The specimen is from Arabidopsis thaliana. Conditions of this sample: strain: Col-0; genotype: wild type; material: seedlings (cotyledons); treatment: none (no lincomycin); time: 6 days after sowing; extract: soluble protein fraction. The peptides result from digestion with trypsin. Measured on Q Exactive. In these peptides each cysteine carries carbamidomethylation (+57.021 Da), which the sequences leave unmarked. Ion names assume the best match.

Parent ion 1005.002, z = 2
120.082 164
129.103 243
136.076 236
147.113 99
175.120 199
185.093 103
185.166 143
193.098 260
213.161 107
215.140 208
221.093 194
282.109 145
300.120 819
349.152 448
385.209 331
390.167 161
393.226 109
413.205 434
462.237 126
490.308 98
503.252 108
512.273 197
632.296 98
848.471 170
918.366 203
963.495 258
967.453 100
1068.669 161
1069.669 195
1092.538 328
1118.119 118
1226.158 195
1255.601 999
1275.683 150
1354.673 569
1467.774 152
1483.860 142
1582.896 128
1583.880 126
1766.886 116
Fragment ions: y_10 (1255.601), int. PSD (300.120), y_11 (1354.673), int. IPSD (413.205), y_9 (1092.538), y_8 (963.495), imm Y (136.076), a_2 (215.140), y_1 (175.120), int. PSDIV (512.273), y_7 (848.471), imm F (120.082), int. PSD-H2O (282.109), y_15 (1766.886), y_3 (393.226)
Suggested sequence: EIPSDIVYEDENVLAFR
Match confidence: 0.99
Elemental formula: C90H137N21O31 | Calculated monoisotopic mass: 2007.9789 Da | Matched intensity: 54%